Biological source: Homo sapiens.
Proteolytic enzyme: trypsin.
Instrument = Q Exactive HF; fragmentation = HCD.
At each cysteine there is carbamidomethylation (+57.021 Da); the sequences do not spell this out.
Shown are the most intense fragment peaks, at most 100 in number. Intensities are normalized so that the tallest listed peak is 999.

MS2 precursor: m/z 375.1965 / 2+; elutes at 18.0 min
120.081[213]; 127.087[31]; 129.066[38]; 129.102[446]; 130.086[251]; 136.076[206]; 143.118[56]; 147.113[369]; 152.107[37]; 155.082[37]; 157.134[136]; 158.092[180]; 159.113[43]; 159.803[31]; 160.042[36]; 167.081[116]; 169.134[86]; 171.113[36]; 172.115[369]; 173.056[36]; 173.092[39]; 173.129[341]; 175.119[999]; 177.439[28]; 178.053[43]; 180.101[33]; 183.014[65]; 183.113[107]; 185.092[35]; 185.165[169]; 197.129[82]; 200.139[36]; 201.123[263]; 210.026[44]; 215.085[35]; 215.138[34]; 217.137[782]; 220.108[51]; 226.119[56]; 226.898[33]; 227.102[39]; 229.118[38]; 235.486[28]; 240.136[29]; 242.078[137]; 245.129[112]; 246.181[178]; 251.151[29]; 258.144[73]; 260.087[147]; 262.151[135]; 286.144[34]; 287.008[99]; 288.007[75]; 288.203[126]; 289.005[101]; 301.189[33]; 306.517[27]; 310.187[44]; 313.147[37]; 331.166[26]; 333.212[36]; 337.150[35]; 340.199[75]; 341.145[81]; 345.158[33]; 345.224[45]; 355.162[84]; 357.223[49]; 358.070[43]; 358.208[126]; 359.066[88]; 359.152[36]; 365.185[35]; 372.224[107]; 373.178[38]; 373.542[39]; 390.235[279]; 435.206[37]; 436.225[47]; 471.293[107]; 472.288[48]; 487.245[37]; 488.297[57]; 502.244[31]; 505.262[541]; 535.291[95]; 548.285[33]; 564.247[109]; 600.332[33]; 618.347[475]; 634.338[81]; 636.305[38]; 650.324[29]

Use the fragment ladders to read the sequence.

With m/z 375.1965 and charge 2+, the precursor has a neutral mass of 748.378 Da.

Take water plus a proton (19.018) as the start and read the y series from the C-terminus:
y1 147.113: +128.095 = K
y2 246.181: +99.068 = V
y3 333.212: +87.031 = S
y4 390.235: +57.023 = G
y5 505.262: +115.027 = D
y6 618.347: +113.085 = L/I
Step from the final y ion to the whole peptide (MH+): 131.04 = M

Answer: the peptide is MLDGSVK, with calculated mass 748.379 Da. These steps cannot tell L from I.

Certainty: high
Peak identities:
217.14	a2
505.26	y5
618.35	y6
129.10	y1-H2O
147.11	y1
390.24	y4
130.09	y1-NH3
246.18	y2
260.09	internal DGS
242.08	internal DGS-H2O
245.13	b2
372.22	y4-H2O
333.21	y3
600.33	y6-H2O